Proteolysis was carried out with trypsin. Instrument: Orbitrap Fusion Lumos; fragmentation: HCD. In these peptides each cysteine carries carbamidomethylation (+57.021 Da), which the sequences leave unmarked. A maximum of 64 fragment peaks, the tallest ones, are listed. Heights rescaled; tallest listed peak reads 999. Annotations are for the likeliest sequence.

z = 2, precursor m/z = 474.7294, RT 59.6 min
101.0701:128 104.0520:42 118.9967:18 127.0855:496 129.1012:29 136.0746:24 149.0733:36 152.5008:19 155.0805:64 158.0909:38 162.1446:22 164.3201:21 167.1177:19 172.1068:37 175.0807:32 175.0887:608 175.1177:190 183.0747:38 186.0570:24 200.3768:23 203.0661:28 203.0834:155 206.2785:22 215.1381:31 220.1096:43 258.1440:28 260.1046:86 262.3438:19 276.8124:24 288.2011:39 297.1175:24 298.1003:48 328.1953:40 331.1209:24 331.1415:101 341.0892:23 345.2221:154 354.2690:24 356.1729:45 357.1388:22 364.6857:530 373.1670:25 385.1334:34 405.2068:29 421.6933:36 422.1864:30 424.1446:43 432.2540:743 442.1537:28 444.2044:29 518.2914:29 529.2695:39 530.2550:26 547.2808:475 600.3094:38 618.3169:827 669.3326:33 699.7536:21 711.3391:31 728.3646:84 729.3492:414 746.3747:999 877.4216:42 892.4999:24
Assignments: 175.1177 (y1) | 288.2011 (y2) | 345.2221 (y3) | 432.2540 (y4) | 547.2808 (y5) | 618.3169 (y6) | 746.3747 (y7) | 877.4216 (y8) | 203.0834 (b2) | 331.1415 (b3) | 158.0909 (y1-NH3) | 328.1953 (y3-NH3) | 529.2695 (y5-H2O) | 530.2550 (y5-NH3) | 600.3094 (y6-H2O) | 728.3646 (y7-H2O) | 729.3492 (y7-NH3) | 364.6857 (y7-H2O²⁺) | 175.0887 (a2) | 203.0661 (DS internal) | 258.1440 (SGI internal) | 260.1046 (MQ internal) | 331.1209 (ADSG internal) | 373.1670 (DSGI internal) | 101.0701 (imm Q) | 104.0520 (imm M)
Putative peptide: AMQADSGIR
Est. probability: 0.99
Modifications: none | Molecular formula: C37H65N13O14S | Explained intensity: 79% | Bond coverage: 8 of 8 | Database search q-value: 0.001 | Cleavage: one end was not made by the enzyme | Order not fixed by the main ion series: none